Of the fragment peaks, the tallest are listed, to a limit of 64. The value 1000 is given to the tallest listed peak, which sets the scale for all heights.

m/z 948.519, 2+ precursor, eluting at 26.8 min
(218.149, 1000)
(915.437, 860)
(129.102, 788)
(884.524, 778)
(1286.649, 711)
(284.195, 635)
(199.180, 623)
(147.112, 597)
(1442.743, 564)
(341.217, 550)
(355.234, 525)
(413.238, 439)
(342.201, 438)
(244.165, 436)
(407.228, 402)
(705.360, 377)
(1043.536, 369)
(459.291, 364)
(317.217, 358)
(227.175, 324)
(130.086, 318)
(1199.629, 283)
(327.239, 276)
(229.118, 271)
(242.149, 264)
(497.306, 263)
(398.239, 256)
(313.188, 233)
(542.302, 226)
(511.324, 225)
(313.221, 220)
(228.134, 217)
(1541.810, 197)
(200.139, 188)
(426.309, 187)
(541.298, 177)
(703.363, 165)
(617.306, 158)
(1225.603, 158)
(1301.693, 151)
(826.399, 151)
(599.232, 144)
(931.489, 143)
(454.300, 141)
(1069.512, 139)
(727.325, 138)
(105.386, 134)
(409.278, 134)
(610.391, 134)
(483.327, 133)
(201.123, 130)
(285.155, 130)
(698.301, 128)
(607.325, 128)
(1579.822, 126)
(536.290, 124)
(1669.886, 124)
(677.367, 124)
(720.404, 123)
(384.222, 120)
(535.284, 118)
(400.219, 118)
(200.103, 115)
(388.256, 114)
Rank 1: IIGAVGVSGVKPDEDAAVAK, 0.90
Molecular formula: C83H142N22O28
Theoretical neutral mass: 1895.0364 Da
Bond coverage: 15 of 19
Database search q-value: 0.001
Source protein: Heme-binding protein (PCOR1329_LOCUS85082, A0ABN9YE55)
Measured neutral mass: 1895.023 Da
Fragment matches:
(218.149, 1000) y2
(915.437, 860) y9
(129.102, 788) y1-H2O
(884.524, 778) ?
(1286.649, 711) y13
(284.195, 635) b3
(199.180, 623) a2
(147.112, 597) y1
(1442.743, 564) y15
(341.217, 550) internal-IGAV
(355.234, 525) b4
(413.238, 439) ?
(342.201, 438) ?
(244.165, 436) ?
(407.228, 402) ?
(705.360, 377) ?
(1043.536, 369) y10
(459.291, 364) y5
(317.217, 358) y3
(227.175, 324) b2
(130.086, 318) y1-NH3
(1199.629, 283) y12
(327.239, 276) a4
(229.118, 271) ?
(242.149, 264) internal-IGA
(497.306, 263) ?
(398.239, 256) ?
(313.188, 233) internal-AAVA
(542.302, 226) ?
(511.324, 225) b6
(313.221, 220) ?
(228.134, 217) internal-GAV
(1541.810, 197) y16
(200.139, 188) y2-H2O
(426.309, 187) a5
(541.298, 177) ?
(703.363, 165) y7
(617.306, 158) ?
(1225.603, 158) ?
(1301.693, 151) ?
(826.399, 151) ?
(599.232, 144) internal-PDEDAA
(931.489, 143) ?
(454.300, 141) b5
(1069.512, 139) ?
(727.325, 138) ?
(105.386, 134) ?
(409.278, 134) ?
(610.391, 134) b7
(483.327, 133) a6
(201.123, 130) y2-NH3
(285.155, 130) internal-GAVG
(698.301, 128) ?
(607.325, 128) ?
(1579.822, 126) b17
(536.290, 124) ?
(1669.886, 124) y18
(677.367, 124) ?
(720.404, 123) ?
(384.222, 120) ?
(535.284, 118) ?
(400.219, 118) ?
(200.103, 115) ?
(388.256, 114) y4

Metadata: Origin (species): Prorocentrum donghaiense. Experimental condition: material: cells (field phytoplankton); setting: coastal sea, dinoflagellate bloom area; extract: tryptic peptides, high-pH reversed-phase fraction. Digested with trypsin. Setup: Q Exactive HF, HCD.